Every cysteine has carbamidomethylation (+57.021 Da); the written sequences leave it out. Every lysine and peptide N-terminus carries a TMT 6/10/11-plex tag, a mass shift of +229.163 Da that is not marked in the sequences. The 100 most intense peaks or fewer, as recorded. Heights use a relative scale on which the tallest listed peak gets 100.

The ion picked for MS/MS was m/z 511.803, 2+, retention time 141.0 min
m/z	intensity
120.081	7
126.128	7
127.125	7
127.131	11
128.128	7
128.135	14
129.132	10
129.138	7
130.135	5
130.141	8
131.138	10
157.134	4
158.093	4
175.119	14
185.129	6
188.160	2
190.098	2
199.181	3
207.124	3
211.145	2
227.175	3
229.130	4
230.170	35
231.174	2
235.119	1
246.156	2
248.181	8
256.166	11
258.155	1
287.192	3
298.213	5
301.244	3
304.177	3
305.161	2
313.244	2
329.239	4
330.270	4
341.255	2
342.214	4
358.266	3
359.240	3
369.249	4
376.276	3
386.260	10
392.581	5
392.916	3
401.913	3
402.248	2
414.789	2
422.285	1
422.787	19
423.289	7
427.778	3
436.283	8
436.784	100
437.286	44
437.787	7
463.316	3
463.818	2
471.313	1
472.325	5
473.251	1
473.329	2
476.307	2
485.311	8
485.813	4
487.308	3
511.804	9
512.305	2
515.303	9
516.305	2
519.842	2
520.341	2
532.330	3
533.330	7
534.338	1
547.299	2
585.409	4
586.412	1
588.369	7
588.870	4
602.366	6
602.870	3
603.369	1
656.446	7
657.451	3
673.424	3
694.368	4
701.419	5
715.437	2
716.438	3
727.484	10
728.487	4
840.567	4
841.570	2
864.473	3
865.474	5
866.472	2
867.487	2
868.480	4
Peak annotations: 175.119 = y1 +R, 547.299 = y5, 694.368 = y6 +F, 329.239 = b1 +V, 476.307 = b2 +F, 533.330 = b3 +G, 701.419 = b5 +PA, 158.093 = y1-NH3, 304.177 = y2-H2O, 305.161 = y2-NH3, 473.251 = y4-NH3, 301.244 = a1, 673.424 = a5, 511.804 = prec++, 120.081 = imm(F), 230.170 = whole tag, 126.128 = reporter ion, 127.125 = reporter ion, 127.131 = reporter ion, 128.128 = reporter ion, 128.135 = reporter ion, 129.132 = reporter ion, 129.138 = reporter ion, 130.135 = reporter ion, 130.141 = reporter ion, 131.138 = reporter ion, 231.174 = whole tag iso1, 512.305 = prec++ iso1
Interpretation: VFGPAFR [90%]
Modifications: only the fixed ones; Chemical formula: C47[13C]4H76N11[15N]O10; Theoretical neutral mass: 1021.5912 Da; Explained intensity: 32%; Bonds covered: 5 of 6; From protein: Toll-like receptor 3 (TLR3, O15455); Position in protein: 629-635; Observed mass: 1021.591 Da
Apparently also in the isolation window: GVEKPPHLAALILAR, charge 4, m/z 511.58; its peaks: 246.156 = y2, 359.240 = y3, 386.260 = b2, 472.325 = y4, 515.303 = b3, 585.409 = y5, 656.446 = y6, 727.484 = y7, 840.567 = y8

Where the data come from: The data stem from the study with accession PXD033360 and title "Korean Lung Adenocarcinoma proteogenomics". Taxon: Homo sapiens. Recorded for this sample: material: lung tissue; clinical group: never-smoker lung adenocarcinoma without EGFR or ALK alteration; extract: tryptic peptides, high-pH reversed-phase fraction, global proteome; fraction: 23. The digestion used trypsin. How were the spectra acquired? On Q Exactive, using HCD.